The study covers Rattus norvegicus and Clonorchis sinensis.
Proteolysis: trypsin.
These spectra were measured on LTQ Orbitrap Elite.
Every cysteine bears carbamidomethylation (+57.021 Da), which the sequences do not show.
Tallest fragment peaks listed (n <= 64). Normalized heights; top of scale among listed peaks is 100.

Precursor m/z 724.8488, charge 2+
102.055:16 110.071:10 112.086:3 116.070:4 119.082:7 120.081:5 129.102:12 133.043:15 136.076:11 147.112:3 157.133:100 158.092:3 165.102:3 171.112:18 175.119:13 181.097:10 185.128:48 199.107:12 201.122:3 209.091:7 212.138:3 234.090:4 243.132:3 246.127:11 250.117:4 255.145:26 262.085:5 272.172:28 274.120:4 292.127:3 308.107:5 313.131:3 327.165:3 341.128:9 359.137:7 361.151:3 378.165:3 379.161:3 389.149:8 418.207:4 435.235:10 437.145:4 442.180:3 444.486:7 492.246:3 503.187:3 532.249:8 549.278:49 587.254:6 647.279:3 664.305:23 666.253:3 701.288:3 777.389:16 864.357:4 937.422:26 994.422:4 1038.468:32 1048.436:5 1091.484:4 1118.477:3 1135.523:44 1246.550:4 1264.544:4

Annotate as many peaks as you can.
y1 +R	175.119
y2 +P	272.172
y3 +Y	435.235
y4 +N	549.278
y5 +D	664.305
y6 +L	777.389
y7 +C	937.422
y8 +T	1038.468
y9 +P	1135.523
b2 +AL	185.128
y1-17	158.092
y2-17	255.145
y3-17	418.207
y4-17	532.249
y5-17	647.279
y10-18	1246.550
a2	157.133
PT-28 internal	171.112
PT-18 internal	181.097
PT internal	199.107
TC-28 internal	234.090
LE internal	243.132
CL-28 internal	246.127
TC internal	262.085
CL internal	274.120
PTC-18 internal	341.128
PTC internal	359.137
CLD internal	389.149
PTCLDN internal	701.288
imm. E	102.055
imm. R-17	112.086
imm. C(cam)	133.043
imm. Y	136.076

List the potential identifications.
ALEPTCLDNYPR (prob. 99%)

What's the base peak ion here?
The peak at m/z 157.133 is assigned to a2, which represents the first 2 residues (AL), charge 1+, minus CO.